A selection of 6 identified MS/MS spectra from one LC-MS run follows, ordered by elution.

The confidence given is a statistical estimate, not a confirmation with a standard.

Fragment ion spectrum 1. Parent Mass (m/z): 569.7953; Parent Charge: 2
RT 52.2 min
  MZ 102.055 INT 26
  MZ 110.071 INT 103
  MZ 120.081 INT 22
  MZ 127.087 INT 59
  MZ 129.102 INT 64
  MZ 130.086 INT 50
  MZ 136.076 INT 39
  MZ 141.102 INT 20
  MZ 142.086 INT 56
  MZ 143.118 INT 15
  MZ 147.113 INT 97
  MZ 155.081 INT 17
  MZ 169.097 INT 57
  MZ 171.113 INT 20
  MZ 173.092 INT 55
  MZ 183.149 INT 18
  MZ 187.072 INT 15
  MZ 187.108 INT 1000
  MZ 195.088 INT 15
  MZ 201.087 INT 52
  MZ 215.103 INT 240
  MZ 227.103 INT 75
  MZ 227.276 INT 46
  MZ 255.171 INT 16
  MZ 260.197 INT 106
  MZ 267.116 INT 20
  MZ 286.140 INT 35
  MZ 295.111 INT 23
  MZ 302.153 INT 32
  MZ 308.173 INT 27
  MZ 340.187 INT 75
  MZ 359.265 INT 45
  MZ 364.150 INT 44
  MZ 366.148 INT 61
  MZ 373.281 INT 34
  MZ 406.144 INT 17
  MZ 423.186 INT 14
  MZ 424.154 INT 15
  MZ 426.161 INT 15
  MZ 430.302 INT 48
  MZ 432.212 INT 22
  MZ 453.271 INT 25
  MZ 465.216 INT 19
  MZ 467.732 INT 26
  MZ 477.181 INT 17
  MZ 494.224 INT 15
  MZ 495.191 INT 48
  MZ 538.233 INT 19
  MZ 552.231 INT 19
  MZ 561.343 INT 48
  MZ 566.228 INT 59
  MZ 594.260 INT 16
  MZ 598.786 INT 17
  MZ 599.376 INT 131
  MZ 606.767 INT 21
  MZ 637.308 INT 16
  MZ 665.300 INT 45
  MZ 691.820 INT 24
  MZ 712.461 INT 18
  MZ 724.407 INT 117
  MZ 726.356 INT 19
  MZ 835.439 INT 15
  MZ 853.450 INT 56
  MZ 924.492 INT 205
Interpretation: DVAEYMAVLK
Confidence: firm, 99%
Modifications: none | Molecular formula: C51H83N11O16S | Calculated monoisotopic mass: 1137.5740 Da | Bonds covered: 8 of 9 | Measured neutral mass: 1137.576 Da
Fragment matches: 147.11 [y1], 260.20 [y2], 359.27 [y3], 430.30 [y4], 561.34 [y5], 724.41 [y6], 853.45 [y7], 924.49 [y8], 215.10 [b2], 286.14 [b3], 129.10 [y1-H2O], 130.09 [y1-NH3], 835.44 [y7-H2O], 187.11 [a2], 143.12 [int. VA-CO], 171.11 [int. VA], 173.09 [int. AE-CO], 201.09 [int. AE], 267.12 [int. YM-CO], 295.11 [int. YM], 302.15 [int. MAV], 364.15 [int. AEY], 366.15 [int. YMA], 406.14 [int. EYM-H2O], 424.15 [int. EYM], 465.22 [int. YMAV], 495.19 [int. AEYM], 102.06 [imm(E)], 136.08 [imm(Y)]

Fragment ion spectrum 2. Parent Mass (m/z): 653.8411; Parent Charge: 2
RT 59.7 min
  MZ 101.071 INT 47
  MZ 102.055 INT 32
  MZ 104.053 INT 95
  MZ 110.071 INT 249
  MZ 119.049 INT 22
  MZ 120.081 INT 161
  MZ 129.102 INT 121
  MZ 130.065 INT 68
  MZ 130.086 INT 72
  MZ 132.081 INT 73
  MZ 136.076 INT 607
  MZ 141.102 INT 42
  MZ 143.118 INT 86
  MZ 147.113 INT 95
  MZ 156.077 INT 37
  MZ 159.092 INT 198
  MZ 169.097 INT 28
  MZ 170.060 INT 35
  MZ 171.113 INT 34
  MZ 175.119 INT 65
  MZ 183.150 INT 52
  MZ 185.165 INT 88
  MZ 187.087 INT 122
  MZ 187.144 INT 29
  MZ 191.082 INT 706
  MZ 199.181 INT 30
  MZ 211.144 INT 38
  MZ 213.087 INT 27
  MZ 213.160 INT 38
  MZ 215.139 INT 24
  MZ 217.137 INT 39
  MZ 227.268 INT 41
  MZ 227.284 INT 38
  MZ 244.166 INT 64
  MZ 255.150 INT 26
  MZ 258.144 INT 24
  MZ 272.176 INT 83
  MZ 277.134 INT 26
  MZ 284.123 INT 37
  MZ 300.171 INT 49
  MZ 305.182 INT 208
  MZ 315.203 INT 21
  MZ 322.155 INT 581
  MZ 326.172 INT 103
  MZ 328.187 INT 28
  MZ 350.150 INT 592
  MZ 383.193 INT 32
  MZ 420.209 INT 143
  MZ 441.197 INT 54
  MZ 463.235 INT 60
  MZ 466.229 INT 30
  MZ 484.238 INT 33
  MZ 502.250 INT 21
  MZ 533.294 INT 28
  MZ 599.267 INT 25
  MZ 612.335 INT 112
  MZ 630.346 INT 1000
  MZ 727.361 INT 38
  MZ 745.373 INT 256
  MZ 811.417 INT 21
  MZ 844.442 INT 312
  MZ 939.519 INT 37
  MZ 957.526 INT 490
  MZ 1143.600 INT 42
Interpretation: YWLVDPLDGTK
Confidence: firm, 99%
Modifications: none | Molecular formula: C62H91N13O18 | Calculated monoisotopic mass: 1305.6605 Da | Bonds covered: 9 of 10 | Measured neutral mass: 1305.668 Da
Fragment matches: 147.11 [y1], 305.18 [y3], 420.21 [y4], 533.29 [y5], 630.35 [y6], 745.37 [y7], 844.44 [y8], 957.53 [y9], 1143.60 [y10], 350.15 [b2], 463.24 [b3], 129.10 [y1-H2O], 130.09 [y1-NH3], 258.14 [y5-H2O++], 612.34 [y6-H2O], 727.36 [y7-H2O], 939.52 [y9-H2O], 322.16 [a2], 183.15 [int. PL-CO], 185.17 [int. LV-CO], 211.14 [int. PL], 213.09 [int. DP], 213.16 [int. LV], 272.18 [int. WL-CO], 300.17 [int. WL], 326.17 [int. DPL], 328.19 [int. LVD], 383.19 [int. PLDG], 441.20 [int. DPLD], 484.24 [int. PLDGT], 136.08 [imm(Y)], 159.09 [imm(W)]

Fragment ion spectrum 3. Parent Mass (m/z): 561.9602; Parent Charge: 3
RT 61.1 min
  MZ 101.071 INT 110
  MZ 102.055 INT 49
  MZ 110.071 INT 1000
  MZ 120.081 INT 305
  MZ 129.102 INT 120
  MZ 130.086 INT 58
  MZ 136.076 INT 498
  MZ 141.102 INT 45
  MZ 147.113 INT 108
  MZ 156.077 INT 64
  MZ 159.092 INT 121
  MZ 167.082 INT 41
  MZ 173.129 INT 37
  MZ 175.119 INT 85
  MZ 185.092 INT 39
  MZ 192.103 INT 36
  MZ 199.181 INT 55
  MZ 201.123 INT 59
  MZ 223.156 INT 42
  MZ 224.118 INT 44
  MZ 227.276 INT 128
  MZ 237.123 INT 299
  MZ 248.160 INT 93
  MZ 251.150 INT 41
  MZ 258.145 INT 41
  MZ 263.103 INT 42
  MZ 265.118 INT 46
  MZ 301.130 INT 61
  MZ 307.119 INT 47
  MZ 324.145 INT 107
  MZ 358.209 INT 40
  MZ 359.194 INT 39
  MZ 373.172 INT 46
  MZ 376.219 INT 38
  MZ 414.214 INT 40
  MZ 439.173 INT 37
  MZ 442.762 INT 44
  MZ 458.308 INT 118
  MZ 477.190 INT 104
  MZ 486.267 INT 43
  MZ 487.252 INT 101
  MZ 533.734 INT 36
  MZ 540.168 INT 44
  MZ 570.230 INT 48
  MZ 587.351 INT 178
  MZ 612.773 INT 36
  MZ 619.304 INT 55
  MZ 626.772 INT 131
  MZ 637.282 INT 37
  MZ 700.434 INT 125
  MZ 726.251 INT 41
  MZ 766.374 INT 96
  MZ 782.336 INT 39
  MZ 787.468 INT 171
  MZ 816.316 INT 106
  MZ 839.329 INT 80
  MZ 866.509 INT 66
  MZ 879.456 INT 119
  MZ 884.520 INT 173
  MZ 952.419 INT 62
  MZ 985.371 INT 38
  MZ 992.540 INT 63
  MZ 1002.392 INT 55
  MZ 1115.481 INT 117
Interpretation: TYSGLDYPSLEAVIR
Confidence: firm, 99%
Modifications: none | Molecular formula: C76H118N18O25 | Calculated monoisotopic mass: 1682.8516 Da | Bonds covered: 8 of 14 | Measured neutral mass: 1682.859 Da
Fragment matches: 175.12 [y1], 458.31 [y4], 587.35 [y5], 700.43 [y6], 787.47 [y7], 884.52 [y8], 442.76 [y8++], 265.12 [b2], 637.28 [b6], 866.51 [y8-H2O], 782.34 [b7-H2O], 237.12 [a2], 258.15 [int. SGL], 373.17 [int. SGLD], 102.06 [imm(E)], 136.08 [imm(Y)]

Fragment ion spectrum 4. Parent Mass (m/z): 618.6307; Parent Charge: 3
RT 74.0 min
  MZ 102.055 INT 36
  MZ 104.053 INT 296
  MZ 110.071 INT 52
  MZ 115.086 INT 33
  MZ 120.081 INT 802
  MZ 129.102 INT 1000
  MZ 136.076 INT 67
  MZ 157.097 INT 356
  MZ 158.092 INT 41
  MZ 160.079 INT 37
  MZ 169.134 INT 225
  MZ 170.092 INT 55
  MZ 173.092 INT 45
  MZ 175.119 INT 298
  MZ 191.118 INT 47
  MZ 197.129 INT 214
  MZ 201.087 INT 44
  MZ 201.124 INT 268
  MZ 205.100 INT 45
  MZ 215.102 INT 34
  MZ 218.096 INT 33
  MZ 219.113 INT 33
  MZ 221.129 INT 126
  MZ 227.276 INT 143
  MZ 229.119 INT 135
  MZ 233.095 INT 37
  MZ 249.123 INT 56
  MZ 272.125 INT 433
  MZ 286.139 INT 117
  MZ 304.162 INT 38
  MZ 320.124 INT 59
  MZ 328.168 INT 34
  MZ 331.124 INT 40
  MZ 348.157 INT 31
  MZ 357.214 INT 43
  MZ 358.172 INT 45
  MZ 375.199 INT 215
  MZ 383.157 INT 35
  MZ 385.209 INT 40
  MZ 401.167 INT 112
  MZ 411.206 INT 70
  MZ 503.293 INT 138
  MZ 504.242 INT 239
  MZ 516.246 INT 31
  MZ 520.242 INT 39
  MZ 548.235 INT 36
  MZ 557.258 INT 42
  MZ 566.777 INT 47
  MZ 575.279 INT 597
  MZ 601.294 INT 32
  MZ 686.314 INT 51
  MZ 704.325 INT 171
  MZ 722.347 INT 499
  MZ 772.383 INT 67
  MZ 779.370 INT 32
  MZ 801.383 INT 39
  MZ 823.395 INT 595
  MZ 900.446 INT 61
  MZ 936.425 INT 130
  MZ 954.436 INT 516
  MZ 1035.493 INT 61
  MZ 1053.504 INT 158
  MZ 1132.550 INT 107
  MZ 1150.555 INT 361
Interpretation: GVDLGDFPVMTFAEAER
Confidence: firm, 99%
Modifications: none | Molecular formula: C82H124N20O27S | Calculated monoisotopic mass: 1852.8665 Da | Bonds covered: 14 of 16 | Measured neutral mass: 1852.870 Da
Fragment matches: 175.12 [y1], 304.16 [y2], 375.20 [y3], 504.24 [y4], 575.28 [y5], 722.35 [y6], 823.40 [y7], 954.44 [y8], 1053.50 [y9], 1150.56 [y10], 157.10 [b2], 272.13 [b3], 385.21 [b4], 557.26 [b6], 704.33 [b7], 801.38 [b8], 900.45 [b9], 158.09 [y1-NH3], 358.17 [y3-NH3], 936.43 [y8-H2O], 1035.49 [y9-H2O], 566.78 [y10-H2O++], 686.31 [b7-H2O], 129.10 [a2], 357.21 [a4], 169.13 [int. PV-CO], 173.09 [int. AE-CO], 191.12 [int. FA-CO], 197.13 [int. PV], 201.09 [int. AE], 201.12 [int. DL-CO], 205.10 [int. MT-CO], 215.10 [int. VD], 219.11 [int. FA], 221.13 [int. TF-CO], 229.12 [int. DL], 233.10 [int. MT], 249.12 [int. TF], 286.14 [int. DLG], 320.12 [int. GDF], 328.17 [int. PVM], 348.16 [int. FAE], 401.17 [int. DLGD], 102.06 [imm(E)], 104.05 [imm(M)], 120.08 [imm(F)]

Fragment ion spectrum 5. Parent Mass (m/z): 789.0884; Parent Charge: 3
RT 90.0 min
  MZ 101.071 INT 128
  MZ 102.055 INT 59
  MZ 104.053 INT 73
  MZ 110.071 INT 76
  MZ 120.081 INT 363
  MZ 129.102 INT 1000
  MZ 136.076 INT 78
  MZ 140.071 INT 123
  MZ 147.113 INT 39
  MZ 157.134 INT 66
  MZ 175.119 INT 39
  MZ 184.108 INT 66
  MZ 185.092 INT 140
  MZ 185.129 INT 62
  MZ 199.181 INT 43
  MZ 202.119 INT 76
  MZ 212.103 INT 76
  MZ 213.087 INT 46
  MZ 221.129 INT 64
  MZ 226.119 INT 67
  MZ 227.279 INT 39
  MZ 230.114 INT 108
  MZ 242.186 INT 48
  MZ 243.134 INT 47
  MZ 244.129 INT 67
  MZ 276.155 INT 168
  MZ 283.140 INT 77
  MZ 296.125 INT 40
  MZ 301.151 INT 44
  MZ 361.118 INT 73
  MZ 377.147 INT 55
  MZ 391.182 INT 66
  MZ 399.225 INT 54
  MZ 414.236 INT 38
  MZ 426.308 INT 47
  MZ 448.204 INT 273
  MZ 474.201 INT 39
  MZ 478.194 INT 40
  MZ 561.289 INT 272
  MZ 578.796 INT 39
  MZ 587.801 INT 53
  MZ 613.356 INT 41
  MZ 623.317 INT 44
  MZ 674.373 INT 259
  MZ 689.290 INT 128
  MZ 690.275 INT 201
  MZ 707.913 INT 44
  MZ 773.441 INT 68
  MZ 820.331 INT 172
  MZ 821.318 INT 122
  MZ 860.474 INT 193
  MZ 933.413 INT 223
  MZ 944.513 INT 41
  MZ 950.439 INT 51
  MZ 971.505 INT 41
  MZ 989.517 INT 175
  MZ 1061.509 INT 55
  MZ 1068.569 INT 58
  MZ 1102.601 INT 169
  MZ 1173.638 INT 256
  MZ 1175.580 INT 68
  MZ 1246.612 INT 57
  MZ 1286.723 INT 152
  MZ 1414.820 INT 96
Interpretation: QTTFNDMIKIALESVLLGDKE
Confidence: good, 90%
Modifications: none | Molecular formula: C104H173N25O35S | Calculated monoisotopic mass: 2364.2247 Da | Bonds covered: 14 of 20 | Measured neutral mass: 2364.243 Da
Fragment matches: 276.16 [y2], 391.18 [y3], 448.20 [y4], 561.29 [y5], 674.37 [y6], 773.44 [y7], 860.47 [y8], 989.52 [y9], 1102.60 [y10], 1173.64 [y11], 1286.72 [y12], 1414.82 [y13], 707.91 [y13++], 944.51 [y17++], 1068.57 [y19++], 230.11 [b2], 971.51 [y9-H2O], 212.10 [b2-H2O], 213.09 [b2-NH3], 689.29 [b6-H2O], 690.28 [b6-NH3], 820.33 [b7-H2O], 821.32 [b7-NH3], 933.41 [b8-H2O], 1061.51 [b9-H2O], 1175.58 [b10-NH3], 587.80 [b10-H2O++], 1246.61 [b11-NH3], 623.32 [b11-H2O++], 101.07 [a1], 202.12 [a2], 157.13 [int. IA-CO], 185.13 [int. IA], 242.19 [int. IK], 243.13 [int. LE], 244.13 [int. DK], 301.15 [int. GDK], 361.12 [int. NDM], 377.15 [int. FND], 399.23 [int. LLGD], 414.24 [int. LGDK], 426.31 [int. IKIA], 474.20 [int. NDMI], 478.19 [int. TFND], 102.06 [imm(E)], 104.05 [imm(M)], 120.08 [imm(F)]

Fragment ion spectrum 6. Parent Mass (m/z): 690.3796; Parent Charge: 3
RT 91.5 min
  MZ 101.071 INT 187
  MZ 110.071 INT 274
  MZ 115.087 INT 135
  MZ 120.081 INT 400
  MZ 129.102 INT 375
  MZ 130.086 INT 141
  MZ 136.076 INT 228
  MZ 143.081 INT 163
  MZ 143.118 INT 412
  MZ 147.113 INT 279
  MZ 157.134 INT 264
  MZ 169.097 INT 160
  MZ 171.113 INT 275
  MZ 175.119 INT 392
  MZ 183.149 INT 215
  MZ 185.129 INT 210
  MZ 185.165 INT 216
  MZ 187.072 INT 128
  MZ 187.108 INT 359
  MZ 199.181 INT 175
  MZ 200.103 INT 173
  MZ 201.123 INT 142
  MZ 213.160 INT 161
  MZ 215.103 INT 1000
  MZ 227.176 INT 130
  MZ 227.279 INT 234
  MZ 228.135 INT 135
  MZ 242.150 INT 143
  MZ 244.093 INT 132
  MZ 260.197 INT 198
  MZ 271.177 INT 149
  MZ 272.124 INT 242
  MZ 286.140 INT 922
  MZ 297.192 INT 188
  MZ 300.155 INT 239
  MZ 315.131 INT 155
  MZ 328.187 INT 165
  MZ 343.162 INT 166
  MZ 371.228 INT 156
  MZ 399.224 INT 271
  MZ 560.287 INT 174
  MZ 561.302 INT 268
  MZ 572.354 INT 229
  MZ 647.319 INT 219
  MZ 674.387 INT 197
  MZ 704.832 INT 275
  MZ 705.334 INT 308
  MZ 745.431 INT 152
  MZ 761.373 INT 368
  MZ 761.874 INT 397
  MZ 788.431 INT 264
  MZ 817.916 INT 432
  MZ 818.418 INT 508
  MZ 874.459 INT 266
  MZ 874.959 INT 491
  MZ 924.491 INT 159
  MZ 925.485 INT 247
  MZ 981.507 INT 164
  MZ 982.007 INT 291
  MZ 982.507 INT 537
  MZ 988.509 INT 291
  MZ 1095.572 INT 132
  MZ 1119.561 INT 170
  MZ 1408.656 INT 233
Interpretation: GGPILMSAIAGIDQALWDIK
Confidence: good, 90%
Modifications: none | Molecular formula: C94H153N23O27S | Calculated monoisotopic mass: 2068.1027 Da | Bonds covered: 6 of 19 | Measured neutral mass: 2068.117 Da
Fragment matches: 147.11 [y1], 260.20 [y2], 561.30 [y4], 674.39 [y5], 745.43 [y6], 988.51 [y8], 129.10 [y1-H2O], 130.09 [y1-NH3], 101.07 [imm(Q)]

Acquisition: Enzyme used for proteolysis: trypsin. Peptide fragmentation: HCD.